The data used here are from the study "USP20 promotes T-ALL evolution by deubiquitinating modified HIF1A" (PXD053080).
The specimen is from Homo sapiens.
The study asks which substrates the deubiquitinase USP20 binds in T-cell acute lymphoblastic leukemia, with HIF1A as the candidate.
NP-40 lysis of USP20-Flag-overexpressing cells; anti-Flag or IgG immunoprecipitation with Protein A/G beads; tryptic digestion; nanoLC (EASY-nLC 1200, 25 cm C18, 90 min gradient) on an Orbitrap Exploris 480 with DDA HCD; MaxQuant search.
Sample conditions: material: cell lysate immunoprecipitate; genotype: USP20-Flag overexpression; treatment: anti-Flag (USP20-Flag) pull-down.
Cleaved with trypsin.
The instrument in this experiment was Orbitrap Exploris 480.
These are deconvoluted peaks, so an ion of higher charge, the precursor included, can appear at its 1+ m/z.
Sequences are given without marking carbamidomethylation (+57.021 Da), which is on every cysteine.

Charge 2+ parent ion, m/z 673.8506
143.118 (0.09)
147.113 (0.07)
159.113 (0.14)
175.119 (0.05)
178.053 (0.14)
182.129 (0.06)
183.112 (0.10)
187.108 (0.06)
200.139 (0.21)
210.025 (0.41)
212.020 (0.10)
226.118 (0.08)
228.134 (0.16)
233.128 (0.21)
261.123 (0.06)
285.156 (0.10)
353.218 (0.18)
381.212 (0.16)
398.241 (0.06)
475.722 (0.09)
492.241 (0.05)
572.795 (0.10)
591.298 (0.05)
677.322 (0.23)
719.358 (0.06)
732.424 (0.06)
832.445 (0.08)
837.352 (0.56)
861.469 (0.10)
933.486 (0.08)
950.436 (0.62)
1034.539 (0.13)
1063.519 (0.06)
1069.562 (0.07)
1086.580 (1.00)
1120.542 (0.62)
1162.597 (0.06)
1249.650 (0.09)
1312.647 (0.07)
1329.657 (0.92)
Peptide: PYPQEVSATVQK - fair, 70%
Observed mass: 1345.687 Da
Peak labels: 147.113 y1, 233.128 a2, 261.123 b2, 732.424 y7, 861.469 y8, 1069.562 y10-NH3, 1086.580 y10, 1249.650 y11